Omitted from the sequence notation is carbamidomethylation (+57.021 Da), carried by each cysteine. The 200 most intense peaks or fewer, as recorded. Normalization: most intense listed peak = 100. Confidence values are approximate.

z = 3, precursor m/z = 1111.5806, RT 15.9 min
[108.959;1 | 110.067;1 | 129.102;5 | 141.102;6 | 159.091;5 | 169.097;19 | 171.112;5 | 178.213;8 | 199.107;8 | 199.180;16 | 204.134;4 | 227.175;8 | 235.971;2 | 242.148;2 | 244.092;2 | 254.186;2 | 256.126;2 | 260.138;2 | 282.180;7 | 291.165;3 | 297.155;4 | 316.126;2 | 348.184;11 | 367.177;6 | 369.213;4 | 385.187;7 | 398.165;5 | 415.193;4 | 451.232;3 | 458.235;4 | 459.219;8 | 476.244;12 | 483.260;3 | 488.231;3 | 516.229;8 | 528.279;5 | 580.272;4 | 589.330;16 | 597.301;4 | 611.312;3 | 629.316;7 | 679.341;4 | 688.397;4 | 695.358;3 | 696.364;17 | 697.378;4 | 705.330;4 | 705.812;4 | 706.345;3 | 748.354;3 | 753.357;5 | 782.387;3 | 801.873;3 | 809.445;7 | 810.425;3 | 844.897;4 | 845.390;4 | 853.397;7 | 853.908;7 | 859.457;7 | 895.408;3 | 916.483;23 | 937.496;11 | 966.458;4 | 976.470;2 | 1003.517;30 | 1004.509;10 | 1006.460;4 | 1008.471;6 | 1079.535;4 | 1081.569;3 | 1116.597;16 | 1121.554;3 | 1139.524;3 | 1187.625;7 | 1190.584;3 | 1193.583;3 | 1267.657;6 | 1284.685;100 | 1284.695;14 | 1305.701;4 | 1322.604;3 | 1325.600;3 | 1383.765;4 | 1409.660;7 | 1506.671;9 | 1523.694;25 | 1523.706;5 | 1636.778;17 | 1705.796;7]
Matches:
1. ILPTWMLAEHLSDQNLSVPAISGGNVIQGSGK: high, 90%
Modified residues: none; Molecular formula: C147H238N40O46S; Theoretical neutral mass: 3331.7235 Da; Mass error: -1.0 ppm; Intensity explained: 36%; Neutral mass: 3331.720 Da; Residues whose order the peaks leave open: P3-L11, S12-S17, G24-N25, G31-K32
Marked peaks: 129.10 -> y1-H2O; 159.09 -> immonium W; 199.18 -> a2; 204.13 -> y2; 227.18 -> b2; 282.18 -> internal-PAI; 291.17 -> y3; 316.13 -> internal-SGGN; 348.18 -> y4; 367.18 -> internal-PTW-H2O; 369.21 -> internal-PAIS; 385.19 -> internal-PTW; 451.23 -> internal-LAEH; 458.24 -> y5-H2O; 459.22 -> y5-NH3; 476.24 -> y5; 516.23 -> internal-PTWM; 589.33 -> y6; 688.40 -> y7; 859.46 -> y9; 916.48 -> y10; 1003.52 -> y11; 1116.60 -> y12; 1187.63 -> y13; 1267.66 -> y14-NH3; 1284.70 -> y14; 1305.70 -> b11; 1383.77 -> y15

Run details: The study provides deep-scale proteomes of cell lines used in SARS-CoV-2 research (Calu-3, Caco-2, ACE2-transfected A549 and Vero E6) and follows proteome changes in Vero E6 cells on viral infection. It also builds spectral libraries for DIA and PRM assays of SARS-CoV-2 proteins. Peptides were generated by digestion with trypsin. The experiment used Orbitrap Fusion Lumos as its mass spectrometer.